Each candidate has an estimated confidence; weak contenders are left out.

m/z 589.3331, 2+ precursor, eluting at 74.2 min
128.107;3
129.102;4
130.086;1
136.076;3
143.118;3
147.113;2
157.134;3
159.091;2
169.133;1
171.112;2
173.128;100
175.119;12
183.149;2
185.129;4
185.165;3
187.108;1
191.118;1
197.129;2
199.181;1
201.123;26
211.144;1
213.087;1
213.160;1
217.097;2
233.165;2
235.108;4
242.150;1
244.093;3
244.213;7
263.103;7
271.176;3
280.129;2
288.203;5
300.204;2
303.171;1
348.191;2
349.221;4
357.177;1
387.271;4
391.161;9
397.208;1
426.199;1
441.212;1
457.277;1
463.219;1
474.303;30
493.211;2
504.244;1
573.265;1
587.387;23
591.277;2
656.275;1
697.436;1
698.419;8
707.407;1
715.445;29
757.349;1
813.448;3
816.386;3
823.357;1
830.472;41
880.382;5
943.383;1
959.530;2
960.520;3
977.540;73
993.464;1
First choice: SIFDQISVIR, probability 99%
Mods: none; Theoretical neutral mass: 1176.6503 Da; Precursor mass error: +1.2 ppm; Cleavages seen: 8 of 9; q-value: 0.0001; Protein: I/LWEQ domain protein (EHI_003930, C4M9B6); Protein's organism: Entamoeba histolytica
Marked peaks: y1 (175.119) | y2 (288.203) | y3 (387.271) | y4 (474.303) | y5 (587.387) | y6 (715.445) | y7 (830.472) | y8 (977.540) | b2 (201.123) | b3 (348.191) | b4 (463.219) | b5 (591.277) | y2-NH3 (271.176) | y4-NH3 (457.277) | y6-H2O (697.436) | y6-NH3 (698.419) | y6-H2O^2 (349.221) | y7-NH3 (813.448) | y8-H2O (959.530) | y8-NH3 (960.520) | b5-H2O (573.265) | a2 (173.128) | internal-VI-CO (185.165) | internal-SV (187.108) | internal-VI (213.160) | internal-FD-CO (235.108) | internal-QI (242.150) | internal-DQ (244.093) | internal-FD (263.103) | internal-DQI (357.177) | internal-FDQ (391.161) | internal-IFDQ (504.244)

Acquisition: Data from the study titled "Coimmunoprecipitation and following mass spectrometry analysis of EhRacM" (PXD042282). Sample from Entamoeba histolytica HM-1:IMSS. Recorded for this sample: strain: HM-1:IMSS; material: trophozoites; genotype: empty vector (pEhEx-HA mock); treatment: DSP crosslinking; medium: BIS medium; extract: anti-HA co-immunoprecipitation eluate. Enzyme: trypsin. Analysis was carried out on Orbitrap Fusion Lumos.